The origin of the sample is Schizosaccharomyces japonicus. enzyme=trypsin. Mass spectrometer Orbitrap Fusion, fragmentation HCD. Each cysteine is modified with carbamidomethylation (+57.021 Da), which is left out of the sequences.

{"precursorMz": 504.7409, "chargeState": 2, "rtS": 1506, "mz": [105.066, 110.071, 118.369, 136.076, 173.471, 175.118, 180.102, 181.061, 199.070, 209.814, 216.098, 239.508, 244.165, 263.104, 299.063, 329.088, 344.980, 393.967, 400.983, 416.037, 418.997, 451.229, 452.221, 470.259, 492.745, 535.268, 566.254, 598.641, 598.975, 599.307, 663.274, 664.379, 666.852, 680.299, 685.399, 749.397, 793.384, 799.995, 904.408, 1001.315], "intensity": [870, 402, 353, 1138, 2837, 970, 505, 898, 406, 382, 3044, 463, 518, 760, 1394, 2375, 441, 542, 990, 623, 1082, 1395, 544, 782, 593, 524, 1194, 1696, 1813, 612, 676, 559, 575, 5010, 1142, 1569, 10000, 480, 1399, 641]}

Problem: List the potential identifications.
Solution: SQLNDFER [very high, 99%]

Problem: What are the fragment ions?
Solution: 793.38 = y6+, 680.30 = y5+, 216.10 = b2+, 904.41 = y7-NH3+, 451.23 = y3+, 566.25 = y4+, 175.12 = y1+, 263.10 = int. DF, 663.27 = y5-NH3+, 452.22 = y7-H2O++, 199.07 = b2-NH3+

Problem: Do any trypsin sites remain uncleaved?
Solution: Zero missed sites.

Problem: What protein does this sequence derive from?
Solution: 60S ribosomal protein L14 (rpl14b, B6K1G2), residues 100 to 107.